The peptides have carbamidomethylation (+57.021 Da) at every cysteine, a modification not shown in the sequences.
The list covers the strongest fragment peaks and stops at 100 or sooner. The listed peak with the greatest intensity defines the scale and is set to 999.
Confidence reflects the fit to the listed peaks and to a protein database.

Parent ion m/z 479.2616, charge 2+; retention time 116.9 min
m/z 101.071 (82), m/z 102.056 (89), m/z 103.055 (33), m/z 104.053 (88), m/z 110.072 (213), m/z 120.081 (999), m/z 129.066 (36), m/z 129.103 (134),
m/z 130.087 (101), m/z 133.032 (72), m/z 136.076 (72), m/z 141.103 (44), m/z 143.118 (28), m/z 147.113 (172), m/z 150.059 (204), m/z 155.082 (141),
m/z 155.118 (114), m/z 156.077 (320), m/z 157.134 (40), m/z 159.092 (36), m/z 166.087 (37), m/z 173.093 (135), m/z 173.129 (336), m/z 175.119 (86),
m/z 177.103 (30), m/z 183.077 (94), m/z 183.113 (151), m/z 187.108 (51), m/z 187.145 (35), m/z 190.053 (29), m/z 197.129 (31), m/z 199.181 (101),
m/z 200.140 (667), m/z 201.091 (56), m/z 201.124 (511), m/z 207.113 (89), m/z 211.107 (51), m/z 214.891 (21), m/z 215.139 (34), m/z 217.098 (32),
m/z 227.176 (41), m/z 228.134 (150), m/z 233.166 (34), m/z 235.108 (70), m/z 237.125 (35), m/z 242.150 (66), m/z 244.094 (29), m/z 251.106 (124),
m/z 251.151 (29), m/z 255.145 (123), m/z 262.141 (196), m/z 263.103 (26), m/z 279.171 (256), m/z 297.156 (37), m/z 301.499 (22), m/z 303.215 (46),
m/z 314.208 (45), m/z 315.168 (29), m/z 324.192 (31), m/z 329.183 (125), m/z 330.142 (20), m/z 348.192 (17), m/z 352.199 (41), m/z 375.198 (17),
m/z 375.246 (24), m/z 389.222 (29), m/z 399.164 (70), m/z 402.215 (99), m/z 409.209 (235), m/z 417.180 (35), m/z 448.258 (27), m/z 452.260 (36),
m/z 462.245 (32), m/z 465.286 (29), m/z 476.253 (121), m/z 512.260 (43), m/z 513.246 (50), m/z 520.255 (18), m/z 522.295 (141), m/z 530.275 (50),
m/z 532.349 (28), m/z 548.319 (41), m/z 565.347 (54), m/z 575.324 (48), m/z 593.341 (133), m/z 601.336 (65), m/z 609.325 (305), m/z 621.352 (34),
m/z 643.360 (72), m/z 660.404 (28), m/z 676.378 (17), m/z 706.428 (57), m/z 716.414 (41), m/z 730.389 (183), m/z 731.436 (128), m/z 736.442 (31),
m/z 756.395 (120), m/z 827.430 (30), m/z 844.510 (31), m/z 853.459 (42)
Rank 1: NLSLQFVH
Est. probability: 0.90
Competing matches: none found
PTMs: none; Molecular formula: C44H68N12O12; Theoretical neutral mass: 956.5080 Da; Share of listed intensity explained: 36%; Cleavages seen: 6 of 7; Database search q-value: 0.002; Taxon: Gallus gallus; Termini: one end was not made by the enzyme; Order taken from the database: N1-L2
Peak assignments:
- 120.081: F immonium
- 200.140: a2+
- 156.077: y1+
- 110.072: H immonium
- 730.389: y6+
- 228.134: b2+
- 329.183: SLQ internal
- 255.145: y2+
- 476.253: SLQF internal
- 402.215: y3+
- 101.071: Q immonium
- 643.360: y5+
- 211.107: b2-NH3+
- 530.275: y4+
- 513.246: y4-NH3+
- 314.208: LSL internal
- 512.260: y4-H2O+
- 297.156: b3-H2O+
- 315.168: b3+
- 389.222: LQF internal

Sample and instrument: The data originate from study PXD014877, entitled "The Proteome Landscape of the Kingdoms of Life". Experimental condition: organism: Gallus gallus; fraction: high-pH fraction 7. Enzymatic digestion was performed using trypsin. The measurements used Q Exactive as the mass spectrometer and HCD for fragmentation.